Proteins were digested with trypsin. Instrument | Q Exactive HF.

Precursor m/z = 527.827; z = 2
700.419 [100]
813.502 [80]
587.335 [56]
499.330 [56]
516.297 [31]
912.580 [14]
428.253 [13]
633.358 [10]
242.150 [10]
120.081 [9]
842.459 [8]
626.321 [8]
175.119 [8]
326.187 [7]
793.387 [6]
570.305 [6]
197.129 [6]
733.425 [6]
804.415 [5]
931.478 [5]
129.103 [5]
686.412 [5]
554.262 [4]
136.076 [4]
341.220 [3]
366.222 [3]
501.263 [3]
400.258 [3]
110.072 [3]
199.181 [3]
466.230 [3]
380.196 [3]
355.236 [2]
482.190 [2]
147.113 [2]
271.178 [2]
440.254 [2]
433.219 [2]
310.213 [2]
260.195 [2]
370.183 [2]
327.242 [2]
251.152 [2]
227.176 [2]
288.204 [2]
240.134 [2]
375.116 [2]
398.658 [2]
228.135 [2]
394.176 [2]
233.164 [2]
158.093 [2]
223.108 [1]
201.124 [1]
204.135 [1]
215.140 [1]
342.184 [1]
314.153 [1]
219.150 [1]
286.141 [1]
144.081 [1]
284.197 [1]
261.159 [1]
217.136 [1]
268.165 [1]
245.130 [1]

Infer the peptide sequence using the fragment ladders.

Charge 2+ and m/z 527.827 put the neutral mass of the precursor at 1053.639 Da.

The y ions, taken from the C-terminus, build up from water plus a proton (19.018):
y1 175.119: +156.101 = R
y2 288.204: +113.085 = L/I
y4 516.297: +228.093 = a gap that fits D + L/I, or E + V, or M + P, or N + N (order open)
y5 587.335: +71.038 = A
y6 700.419: +113.084 = L/I
y7 813.502: +113.083 = L/I
y8 912.580: +99.078 = V
MH+ exceeds the last y ion by 142.07, corresponding to maybe A + A

From a start of one proton (1.007), the b ions read from the N-terminal end:
b 242.150: +241.143 = a gap that fits L/I + Q (order open)
b 355.236: +113.086 = L/I

Putting the steps together: (142.07 Da)VLLA(228.093 Da)LR. This is not a full sequence. Any L could be I.

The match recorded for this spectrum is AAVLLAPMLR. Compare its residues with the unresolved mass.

142.07: AA, 142.074 by calculation
228.093: PM, 228.093 by calculation
Total: 1053.637 Da calculated, 1053.639 Da from the precursor.

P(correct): 99%
Interpreted peaks:
158.093: y1-NH3
175.119: y1
199.181: int LL-CO
217.136: int ML-CO
227.176: int LL
242.150: b3
245.130: int ML
271.178: y2-NH3
284.197: int AVL
288.204: y2
327.242: a4
342.184: int PML
355.236: b4
516.297: y4
570.305: y5-NH3
587.335: y5
700.419: y6
813.502: y7
912.580: y8